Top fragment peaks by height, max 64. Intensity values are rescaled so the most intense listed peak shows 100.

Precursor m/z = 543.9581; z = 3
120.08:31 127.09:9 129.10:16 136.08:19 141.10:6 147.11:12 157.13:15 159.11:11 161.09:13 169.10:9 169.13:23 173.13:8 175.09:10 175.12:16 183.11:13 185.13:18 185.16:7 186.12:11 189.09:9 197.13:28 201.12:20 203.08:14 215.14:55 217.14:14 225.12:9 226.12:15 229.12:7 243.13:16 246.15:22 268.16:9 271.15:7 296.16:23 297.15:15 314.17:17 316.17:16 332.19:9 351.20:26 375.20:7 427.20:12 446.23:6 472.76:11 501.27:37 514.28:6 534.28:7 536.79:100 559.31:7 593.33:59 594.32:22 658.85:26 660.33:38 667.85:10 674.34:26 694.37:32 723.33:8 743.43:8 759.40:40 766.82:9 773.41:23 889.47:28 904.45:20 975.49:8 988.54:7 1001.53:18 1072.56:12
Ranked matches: {"ELAMIAGK[Carbamidomethyl]VDGLEAR": 0.90}
Modified residues: carbamidomethylation on K8
Monoisotopic mass: 1628.8556 Da
Precursor mass error: -1.9 ppm
Explained intensity: 54%
Stretches of unproven order: E1-L2, D10-L12
Labelled peaks: 157.13 is int LA-CO, 175.09 is int AM-CO, 175.12 is y(1), 185.13 is int LA, 203.08 is int AM, 215.14 is a(2), 225.12 is b(2)-H2O, 243.13 is b(2), 246.15 is y(2), 296.16 is b(3)-H2O, 314.17 is b(3), 316.17 is int LAM, 375.20 is y(3), 427.20 is b(4)-H2O, 472.76 is y(8)++, 501.27 is y(9)++, 534.28 is b(10)-H2O++, 536.79 is y(10)++, 593.33 is y(11)++, 658.85 is y(12)++, 660.33 is y(6), 694.37 is y(13)++, 759.40 is y(7), 1001.53 is y(9), 1072.56 is y(10)

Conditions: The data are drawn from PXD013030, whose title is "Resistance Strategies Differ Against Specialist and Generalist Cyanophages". Conditions of this sample: organism: Synechococcus; treatment: cyanophage infection. Proteins were proteolysed with trypsin. Which instrument and fragmentation? Q Exactive and HCD.